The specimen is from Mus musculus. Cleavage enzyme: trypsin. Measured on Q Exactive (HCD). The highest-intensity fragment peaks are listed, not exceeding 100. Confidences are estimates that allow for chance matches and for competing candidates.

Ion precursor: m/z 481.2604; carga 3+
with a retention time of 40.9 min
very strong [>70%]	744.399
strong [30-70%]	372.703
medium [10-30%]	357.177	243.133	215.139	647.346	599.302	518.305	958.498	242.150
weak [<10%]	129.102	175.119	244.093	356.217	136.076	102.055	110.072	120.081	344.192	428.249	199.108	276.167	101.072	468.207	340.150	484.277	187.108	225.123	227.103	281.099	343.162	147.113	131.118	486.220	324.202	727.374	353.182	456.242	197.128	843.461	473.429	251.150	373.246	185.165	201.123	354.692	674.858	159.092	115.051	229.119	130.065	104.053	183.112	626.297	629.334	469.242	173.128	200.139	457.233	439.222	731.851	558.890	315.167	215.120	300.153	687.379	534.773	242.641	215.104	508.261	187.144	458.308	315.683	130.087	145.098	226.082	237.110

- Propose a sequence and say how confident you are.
  * LELQDVPEK[+114.0429]TR [99%]

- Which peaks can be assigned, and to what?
  Q immonium = 101.072, E immonium = 102.055, y1 = 175.119, int. DV-CO = 187.108, int. VP = 197.128, int. PE-CO = 199.108, int. DV = 215.104, a2 = 215.139, b2-H2O = 225.123, int. PE = 227.103, int. LQ = 242.150, b2 = 243.133, int. QD = 244.093, y2 = 276.167, int. QDV = 343.162, int. K[+114.0429]T = 344.192, b3 = 356.217, int. LQD = 357.177, y5²⁺ = 372.703, int. LQDV = 456.242, int. PEK[+114.0429] = 469.242, b4 = 484.277, int. ELQD = 486.220, y3 = 518.305, y8-H2O²⁺ = 534.773, b5 = 599.302, y4-H2O = 629.334, y4 = 647.346, y5-NH3 = 727.374, y5 = 744.399, y6 = 843.461, y7 = 958.498

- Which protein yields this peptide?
  Docking protein 2 (Dok2, O70469), residues 44 to 54.